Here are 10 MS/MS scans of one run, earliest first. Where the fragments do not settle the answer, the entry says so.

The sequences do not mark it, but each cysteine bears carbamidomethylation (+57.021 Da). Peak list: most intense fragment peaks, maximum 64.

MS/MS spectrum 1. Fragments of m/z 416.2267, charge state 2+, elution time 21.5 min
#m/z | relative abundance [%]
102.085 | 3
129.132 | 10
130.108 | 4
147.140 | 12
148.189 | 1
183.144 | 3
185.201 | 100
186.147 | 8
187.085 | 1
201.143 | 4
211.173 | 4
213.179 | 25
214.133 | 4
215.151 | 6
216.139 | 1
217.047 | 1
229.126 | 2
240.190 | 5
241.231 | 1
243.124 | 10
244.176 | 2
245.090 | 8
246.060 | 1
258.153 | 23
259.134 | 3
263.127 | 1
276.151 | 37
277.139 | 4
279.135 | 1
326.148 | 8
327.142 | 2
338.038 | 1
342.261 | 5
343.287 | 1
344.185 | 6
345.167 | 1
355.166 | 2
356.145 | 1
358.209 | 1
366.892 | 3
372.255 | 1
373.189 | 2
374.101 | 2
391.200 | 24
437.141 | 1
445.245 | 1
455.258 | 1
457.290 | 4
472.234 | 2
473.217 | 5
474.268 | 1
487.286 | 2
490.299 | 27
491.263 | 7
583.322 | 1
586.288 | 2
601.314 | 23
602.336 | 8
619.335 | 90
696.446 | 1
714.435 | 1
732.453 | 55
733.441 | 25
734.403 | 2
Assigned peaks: 276.15 y2; 472.23 y4-H2O; 473.22 y4-NH3
Sequence: VLEVDEK, toss-up, 60%
Neutral mass: 830.439 Da

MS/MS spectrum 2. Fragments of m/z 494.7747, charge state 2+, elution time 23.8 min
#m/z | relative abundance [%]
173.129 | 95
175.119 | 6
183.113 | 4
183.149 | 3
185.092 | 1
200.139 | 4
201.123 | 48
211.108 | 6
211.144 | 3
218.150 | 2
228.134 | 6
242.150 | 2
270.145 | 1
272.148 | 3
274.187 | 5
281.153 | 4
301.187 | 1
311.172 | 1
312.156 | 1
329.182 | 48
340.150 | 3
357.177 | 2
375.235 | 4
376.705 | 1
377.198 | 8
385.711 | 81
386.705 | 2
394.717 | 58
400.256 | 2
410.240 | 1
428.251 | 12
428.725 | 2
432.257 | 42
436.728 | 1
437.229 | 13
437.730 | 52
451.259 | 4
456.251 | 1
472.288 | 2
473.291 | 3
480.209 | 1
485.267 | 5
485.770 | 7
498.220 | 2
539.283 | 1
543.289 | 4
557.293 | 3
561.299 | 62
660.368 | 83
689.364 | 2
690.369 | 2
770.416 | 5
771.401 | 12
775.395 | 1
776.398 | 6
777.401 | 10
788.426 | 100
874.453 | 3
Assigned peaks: 173.13 a2; 175.12 y1; 183.11 b2-H2O; 200.14 internal QV-CO; 201.12 b2; 228.13 internal QV; 242.15 internal IQ; 272.15 y5-H2O++; 274.19 y2; 281.15 y5++; 301.19 a3; 311.17 b3-H2O; 312.16 b3-NH3; 329.18 b3; 357.18 internal QVE; 375.24 y3; 385.71 y7-H2O++; 394.72 y7++; 400.26 a4; 410.24 b4-H2O; 428.25 b4; 432.26 y4; 451.26 y8++; 485.77 precursor-H2O++; 539.28 b5-H2O; 543.29 y5-H2O; 557.29 b5; 561.30 y5; 660.37 y6; 770.42 y7-H2O; 771.40 y7-NH3; 788.43 y7
Sequence: SIQVEGTVR, near certain, 99%
Modifications: none; Precursor error: -0.1 ppm; Neutral mass: 987.535 Da; Residues whose order the peaks leave open: none

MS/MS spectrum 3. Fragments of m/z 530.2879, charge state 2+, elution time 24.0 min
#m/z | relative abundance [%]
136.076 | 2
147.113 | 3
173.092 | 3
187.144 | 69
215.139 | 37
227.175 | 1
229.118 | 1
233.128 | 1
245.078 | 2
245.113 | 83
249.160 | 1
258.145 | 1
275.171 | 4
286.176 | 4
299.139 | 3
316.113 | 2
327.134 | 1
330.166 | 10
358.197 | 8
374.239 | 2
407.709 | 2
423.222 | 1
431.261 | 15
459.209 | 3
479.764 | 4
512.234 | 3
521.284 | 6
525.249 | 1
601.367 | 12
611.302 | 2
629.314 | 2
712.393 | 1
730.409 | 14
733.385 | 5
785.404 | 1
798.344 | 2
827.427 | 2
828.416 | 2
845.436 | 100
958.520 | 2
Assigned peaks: 147.11 y1; 187.14 a2; 215.14 b2; 229.12 internal LD; 245.08 internal DE; 258.15 y2-NH3; 275.17 y2; 316.11 internal DEA; 330.17 b3; 374.24 y3; 423.22 y8++; 431.26 y4; 459.21 b4; 479.76 y9++; 512.23 b5-H2O; 521.28 precursor-H2O++; 601.37 y6; 611.30 b6-H2O; 629.31 b6; 712.39 y7-H2O; 730.41 y7; 785.40 b8; 827.43 y8-H2O; 828.42 y8-NH3; 845.44 y8; 958.52 y9
Sequence: TLDEAVGVQK, near certain, 99%
Modifications: none; Precursor error: +0.4 ppm; Neutral mass: 1058.561 Da; Residues whose order the peaks leave open: A5-V6

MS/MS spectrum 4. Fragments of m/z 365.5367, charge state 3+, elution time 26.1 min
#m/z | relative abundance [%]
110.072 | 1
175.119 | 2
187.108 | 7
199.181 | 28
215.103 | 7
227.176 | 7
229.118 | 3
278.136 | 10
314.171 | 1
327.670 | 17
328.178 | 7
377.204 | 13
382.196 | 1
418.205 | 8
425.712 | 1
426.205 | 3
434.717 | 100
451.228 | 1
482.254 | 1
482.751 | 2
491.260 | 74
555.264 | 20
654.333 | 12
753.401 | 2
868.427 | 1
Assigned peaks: 110.07 imm. H; 175.12 y1; 187.11 internal DV-CO; 199.18 a2; 215.10 internal DV; 227.18 b2; 229.12 internal LD; 278.14 y4++; 314.17 internal DVV; 327.67 y5++; 377.20 y6++; 418.21 y3; 425.71 y7-H2O++; 426.21 y7-NH3++; 434.72 y7++; 451.23 internal DVVH; 482.25 y8-H2O++; 482.75 y8-NH3++; 491.26 y8++; 555.26 y4; 654.33 y5; 753.40 y6; 868.43 y7
Sequence: LLDVVHNER, near certain, 99%
Modifications: none; Precursor error: +0.2 ppm; Neutral mass: 1093.588 Da; Residues whose order the peaks leave open: N7-E8

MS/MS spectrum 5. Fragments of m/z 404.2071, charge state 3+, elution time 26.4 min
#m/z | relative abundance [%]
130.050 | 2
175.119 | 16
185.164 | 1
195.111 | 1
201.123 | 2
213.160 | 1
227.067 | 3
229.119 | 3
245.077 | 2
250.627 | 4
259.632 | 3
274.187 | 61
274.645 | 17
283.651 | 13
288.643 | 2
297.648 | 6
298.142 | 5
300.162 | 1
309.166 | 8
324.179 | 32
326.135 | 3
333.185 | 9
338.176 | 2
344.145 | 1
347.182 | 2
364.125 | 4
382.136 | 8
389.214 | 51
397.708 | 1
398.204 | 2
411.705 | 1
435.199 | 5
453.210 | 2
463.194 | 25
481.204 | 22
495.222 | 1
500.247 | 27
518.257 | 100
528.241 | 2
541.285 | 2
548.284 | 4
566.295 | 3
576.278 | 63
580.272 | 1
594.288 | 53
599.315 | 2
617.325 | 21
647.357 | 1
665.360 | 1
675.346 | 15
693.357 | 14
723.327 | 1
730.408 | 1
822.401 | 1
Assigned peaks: 175.12 y1; 185.16 internal VL-CO; 195.11 y3++; 201.12 internal VE-CO; 213.16 internal VL; 227.07 b2-H2O; 229.12 internal VE; 245.08 b2; 250.63 y4-H2O++; 259.63 y4++; 274.19 y2; 288.64 b5-H2O++; 297.65 b5++; 300.16 y5-H2O++; 309.17 y5++; 326.14 internal VED-H2O; 338.18 b6-H2O++; 344.15 internal VED; 347.18 b6++; 364.13 b3-H2O; 382.14 b3; 389.21 y3; 398.20 precursor-H2O+++; 411.71 b7++; 453.21 a4; 463.19 b4-H2O; 481.20 b4; 500.25 y4-H2O; 518.26 y4; 541.29 y9++; 566.30 a5; 576.28 b5-H2O; 594.29 b5; 599.32 y5-H2O; 617.33 y5; 665.36 a6; 675.35 b6-H2O; 693.36 b6; 730.41 y6; 822.40 b7
Sequence: EDHVLVEDVR, near certain, 99%
Modifications: none; Precursor error: +0.4 ppm; Neutral mass: 1209.599 Da; Residues whose order the peaks leave open: none

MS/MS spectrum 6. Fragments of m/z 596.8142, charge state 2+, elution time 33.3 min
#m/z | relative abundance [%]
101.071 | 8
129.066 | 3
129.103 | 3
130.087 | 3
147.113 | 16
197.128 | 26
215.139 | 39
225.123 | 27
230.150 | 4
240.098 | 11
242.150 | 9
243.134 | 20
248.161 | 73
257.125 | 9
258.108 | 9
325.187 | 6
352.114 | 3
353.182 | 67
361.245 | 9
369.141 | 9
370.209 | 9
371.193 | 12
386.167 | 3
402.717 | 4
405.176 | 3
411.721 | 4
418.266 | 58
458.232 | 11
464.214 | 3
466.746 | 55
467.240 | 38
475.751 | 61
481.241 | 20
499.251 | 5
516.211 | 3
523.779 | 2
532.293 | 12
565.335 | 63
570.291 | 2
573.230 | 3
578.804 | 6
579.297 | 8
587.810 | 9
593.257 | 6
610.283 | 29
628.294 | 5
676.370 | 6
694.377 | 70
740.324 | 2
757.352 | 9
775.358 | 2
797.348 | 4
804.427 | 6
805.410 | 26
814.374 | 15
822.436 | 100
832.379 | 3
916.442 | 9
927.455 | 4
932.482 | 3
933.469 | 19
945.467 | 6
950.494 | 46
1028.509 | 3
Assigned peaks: 101.07 imm. Q; 129.10 y1-H2O; 130.09 y1-NH3; 147.11 y1; 215.14 a2; 225.12 b2-H2O; 230.15 y2-H2O; 240.10 internal QE-H2O; 242.15 internal LQ; 243.13 b2; 248.16 y2; 257.13 internal QQ; 258.11 internal QE; 353.18 b3-H2O; 361.25 y3; 370.21 internal LQQ; 371.19 b3; 386.17 internal QQE; 402.72 y7-H2O++; 405.18 internal QEF; 411.72 y7++; 418.27 y4; 466.75 y8-H2O++; 467.24 y8-NH3++; 475.75 y8++; 481.24 b4-H2O; 499.25 b4; 523.78 y9-NH3++; 532.29 y9++; 565.34 y5; 587.81 precursor-H2O++; 610.28 b5-H2O; 628.29 b5; 676.37 y6-H2O; 694.38 y6; 757.35 b6-H2O; 775.36 b6; 804.43 y7-H2O; 805.41 y7-NH3; 814.37 b7-H2O; 822.44 y7; 832.38 b7; 927.46 b8-H2O; 932.48 y8-H2O; 933.47 y8-NH3; 945.47 b8; 950.49 y8; 1028.51 b9-H2O
Sequence: ELQQEFGITK, near certain, 99%
Modifications: none; Precursor error: +0.2 ppm; Neutral mass: 1191.614 Da; Residues whose order the peaks leave open: none

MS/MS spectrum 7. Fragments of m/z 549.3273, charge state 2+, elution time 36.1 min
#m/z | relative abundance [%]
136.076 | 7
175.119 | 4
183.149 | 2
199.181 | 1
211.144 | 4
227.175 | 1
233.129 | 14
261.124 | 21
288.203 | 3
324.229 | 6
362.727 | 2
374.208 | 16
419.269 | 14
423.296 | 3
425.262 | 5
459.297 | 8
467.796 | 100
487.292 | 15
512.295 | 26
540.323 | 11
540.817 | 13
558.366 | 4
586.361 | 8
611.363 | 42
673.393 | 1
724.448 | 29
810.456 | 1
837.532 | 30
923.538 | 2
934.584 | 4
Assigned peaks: 136.08 imm. Y; 175.12 y1; 183.15 internal PL-CO; 199.18 internal LL-CO; 211.14 internal PL; 227.18 internal LL; 233.13 a2; 261.12 b2; 288.20 y2; 324.23 internal PLL; 362.73 y6++; 374.21 b3; 419.27 y7++; 423.30 internal PLLV; 425.26 y3; 459.30 a4; 467.80 y8++; 487.29 b4; 512.30 y4; 540.32 precursor-H2O++; 540.82 precursor-NH3++; 558.37 a5; 586.36 b5; 611.36 y5; 673.39 b6; 724.45 y6; 810.46 b7; 837.53 y7; 923.54 b8; 934.58 y8
Sequence: YPLLVSHLR, near certain, 99%
Modifications: none; Precursor error: +0.7 ppm; Neutral mass: 1096.640 Da; Residues whose order the peaks leave open: none

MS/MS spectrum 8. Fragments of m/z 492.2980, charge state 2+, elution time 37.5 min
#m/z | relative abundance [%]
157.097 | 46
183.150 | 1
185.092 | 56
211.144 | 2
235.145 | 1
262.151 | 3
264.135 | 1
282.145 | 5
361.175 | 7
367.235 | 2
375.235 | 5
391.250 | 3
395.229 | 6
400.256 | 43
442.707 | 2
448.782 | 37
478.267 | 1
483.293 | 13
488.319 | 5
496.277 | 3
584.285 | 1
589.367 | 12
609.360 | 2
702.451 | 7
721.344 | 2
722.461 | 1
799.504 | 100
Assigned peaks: 157.10 a2; 183.15 internal PL-CO; 185.09 b2; 211.14 internal PL; 262.15 y2; 264.14 b3-H2O; 282.15 b3; 367.24 a4; 375.24 y3; 391.25 y7-H2O++; 395.23 b4; 400.26 y7++; 448.78 y8++; 478.27 b5-H2O; 483.29 precursor-H2O++; 488.32 y4; 496.28 b5; 589.37 y5; 609.36 b6; 702.45 y6; 799.50 y7
Sequence: SPPLTLISR, near certain, 99%
Modifications: none; Precursor error: +0.3 ppm; Neutral mass: 982.581 Da; Residues whose order the peaks leave open: S8-R9

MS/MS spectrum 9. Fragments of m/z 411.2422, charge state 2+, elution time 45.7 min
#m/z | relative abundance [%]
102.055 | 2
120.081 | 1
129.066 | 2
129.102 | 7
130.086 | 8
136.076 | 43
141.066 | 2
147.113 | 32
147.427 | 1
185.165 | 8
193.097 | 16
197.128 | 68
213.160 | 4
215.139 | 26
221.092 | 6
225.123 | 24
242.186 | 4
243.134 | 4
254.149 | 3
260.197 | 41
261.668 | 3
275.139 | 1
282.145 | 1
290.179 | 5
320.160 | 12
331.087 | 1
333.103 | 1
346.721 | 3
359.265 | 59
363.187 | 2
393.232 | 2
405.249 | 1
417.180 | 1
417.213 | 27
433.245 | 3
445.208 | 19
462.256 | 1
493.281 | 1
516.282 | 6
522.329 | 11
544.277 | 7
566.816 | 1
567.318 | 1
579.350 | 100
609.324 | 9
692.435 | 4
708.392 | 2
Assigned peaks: 102.06 a1; 129.10 y1-H2O; 130.09 y1-NH3; 136.08 imm. Y; 147.11 y1; 185.17 internal VL-CO; 193.10 internal GY-CO; 213.16 internal VL; 215.14 a2; 221.09 internal GY; 225.12 b2-H2O; 242.19 y2-H2O; 243.13 b2; 260.20 y2; 261.67 y4++; 282.15 b3-H2O; 290.18 y5++; 320.16 internal GYV; 346.72 y6++; 359.27 y3; 433.25 internal LGYV; 445.21 b4-H2O; 522.33 y4; 544.28 b5-H2O; 579.35 y5; 692.44 y6
Sequence: ELGYVLK, near certain, 99%
Modifications: none; Precursor error: +0.5 ppm; Neutral mass: 820.470 Da; Residues whose order the peaks leave open: none

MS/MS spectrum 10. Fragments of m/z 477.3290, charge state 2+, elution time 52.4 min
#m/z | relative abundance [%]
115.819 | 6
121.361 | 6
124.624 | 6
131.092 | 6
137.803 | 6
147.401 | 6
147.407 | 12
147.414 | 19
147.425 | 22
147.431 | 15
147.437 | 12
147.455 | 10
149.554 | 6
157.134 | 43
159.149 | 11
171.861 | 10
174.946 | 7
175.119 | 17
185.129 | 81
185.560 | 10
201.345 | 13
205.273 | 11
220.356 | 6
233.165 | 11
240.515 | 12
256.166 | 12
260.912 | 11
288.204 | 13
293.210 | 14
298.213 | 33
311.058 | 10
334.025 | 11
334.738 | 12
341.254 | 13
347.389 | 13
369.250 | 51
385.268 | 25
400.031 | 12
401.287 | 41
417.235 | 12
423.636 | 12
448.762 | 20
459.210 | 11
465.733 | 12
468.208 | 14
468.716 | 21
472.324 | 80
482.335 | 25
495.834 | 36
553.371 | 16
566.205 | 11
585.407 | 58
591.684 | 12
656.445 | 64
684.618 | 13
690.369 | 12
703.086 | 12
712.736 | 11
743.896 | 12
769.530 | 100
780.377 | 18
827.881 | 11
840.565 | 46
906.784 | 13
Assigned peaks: 157.13 a2; 175.12 y1; 185.13 b2; 256.17 internal ALA; 288.20 y2; 293.21 y5++; 298.21 b3; 341.25 a4; 369.25 b4; 385.27 y7++; 401.29 y3; 472.32 y4; 482.34 b5; 553.37 b6; 585.41 y5; 656.45 y6; 769.53 y7; 840.57 y8
Sequence: LALALAIIR, near certain, 99%
Modifications: none; Precursor error: +0.1 ppm; Neutral mass: 952.643 Da; Residues whose order the peaks leave open: none

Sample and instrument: The sample: run type: standard. Which fragmentation method? HCD. Origin: chemical peptide synthesis.